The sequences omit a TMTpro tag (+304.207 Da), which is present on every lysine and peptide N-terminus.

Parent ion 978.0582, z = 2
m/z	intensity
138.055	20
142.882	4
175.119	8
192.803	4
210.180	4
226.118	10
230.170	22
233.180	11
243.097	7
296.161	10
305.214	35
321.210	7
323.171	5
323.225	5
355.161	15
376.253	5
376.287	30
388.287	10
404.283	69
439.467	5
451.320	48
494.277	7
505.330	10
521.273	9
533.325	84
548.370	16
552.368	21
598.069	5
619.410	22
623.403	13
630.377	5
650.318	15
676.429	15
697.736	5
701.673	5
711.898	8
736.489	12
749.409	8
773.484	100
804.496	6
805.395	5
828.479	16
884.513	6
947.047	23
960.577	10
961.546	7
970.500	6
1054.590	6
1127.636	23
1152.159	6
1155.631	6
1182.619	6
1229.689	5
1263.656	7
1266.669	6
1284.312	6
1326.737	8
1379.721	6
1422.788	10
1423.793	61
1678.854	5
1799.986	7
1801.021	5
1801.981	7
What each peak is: int. PQ (226.118), int. PPT (296.161), cleaved tag (305.214), int. PGPA (323.171), int. PQE (355.161), a(1) (376.287), b(1) (404.283), y(1) (451.320), a(2) (505.330), int. PPTPQ (521.273), b(2) (533.325), y(3) (619.410), b(3) (630.377), int. PPTPQE (650.318), y(4) (676.429), y(11)(2+) (711.898), y(5) (773.484), b(5) (828.479), y(6)-H2O (884.513), y(8) (1127.636), y(11) (1422.788)
Shortlist:
1. VEPPTPQEPGPAK (confident)
Modified residues: only the fixed ones | Calculated monoisotopic mass: 1954.1021 Da | Error: -0.1 ppm | Share of listed intensity explained: 57% | Cleavages seen: 8 of 12 | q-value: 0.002 | Measured neutral mass: 1954.102 Da | Order not fixed by the main ion series: P4-T5, P6-E8, P11-A12

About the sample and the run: In terms of species, the sample is from Mus musculus. Proteins were digested with trypsin. For these measurements the instrument was Orbitrap Fusion Lumos.